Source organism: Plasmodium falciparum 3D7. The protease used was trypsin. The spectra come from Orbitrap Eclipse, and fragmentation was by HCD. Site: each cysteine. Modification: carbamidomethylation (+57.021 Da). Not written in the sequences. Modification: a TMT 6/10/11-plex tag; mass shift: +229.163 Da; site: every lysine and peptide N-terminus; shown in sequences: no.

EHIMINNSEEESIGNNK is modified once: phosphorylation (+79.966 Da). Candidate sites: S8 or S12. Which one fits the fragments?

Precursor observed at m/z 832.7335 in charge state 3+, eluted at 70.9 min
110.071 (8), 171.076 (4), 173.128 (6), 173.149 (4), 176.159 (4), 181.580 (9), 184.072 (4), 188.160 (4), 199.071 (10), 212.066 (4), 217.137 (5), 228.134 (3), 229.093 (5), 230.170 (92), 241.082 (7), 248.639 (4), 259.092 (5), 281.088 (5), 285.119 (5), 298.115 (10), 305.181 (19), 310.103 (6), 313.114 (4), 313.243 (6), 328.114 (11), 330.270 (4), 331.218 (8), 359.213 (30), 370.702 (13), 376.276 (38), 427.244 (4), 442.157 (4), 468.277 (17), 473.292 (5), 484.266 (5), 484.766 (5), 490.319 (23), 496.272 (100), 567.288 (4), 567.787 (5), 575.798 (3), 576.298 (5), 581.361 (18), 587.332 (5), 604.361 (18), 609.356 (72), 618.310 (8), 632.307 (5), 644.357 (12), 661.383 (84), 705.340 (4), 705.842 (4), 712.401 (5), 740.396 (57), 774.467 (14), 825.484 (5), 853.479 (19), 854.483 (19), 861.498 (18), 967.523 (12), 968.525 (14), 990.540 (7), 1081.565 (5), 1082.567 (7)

The site is S8, that is, EHIMINNS(+79.97)EEESIGNNK. The observation of y6 at 861.498 and y7 at 990.540 is consistent with S8 and inconsistent with S12.

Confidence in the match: confident
Marked peaks: 376.28 y1 | 490.32 y2 | 604.36 y3 | 661.38 y4 | 774.47 y5 | 861.50 y6 | 990.54 y7 | 359.21 b1 | 496.27 b2 | 248.64 b2(2+) | 609.36 b3 | 305.18 b3(2+) | 740.40 b4 | 370.70 b4(2+) | 853.48 b5 | 427.24 b5(2+) | 967.52 b6 | 484.27 b6(2+) | 1081.57 b7 | 473.29 y2-17 | 587.33 y3-17 | 644.36 y4-17 | 575.80 b8-98(2+) | 331.22 a1 | 468.28 a2 | 581.36 a3 | 712.40 a4 | 825.48 a5 | 228.13 internal IN | 229.09 internal NN | 241.08 internal EE-18 | 259.09 internal EE | 110.07 immonium H | 230.17 tag ion | 484.77 b6(2+) iso1 | 854.48 b5 iso1 | 968.53 b6 iso1 | 1082.57 b7 iso1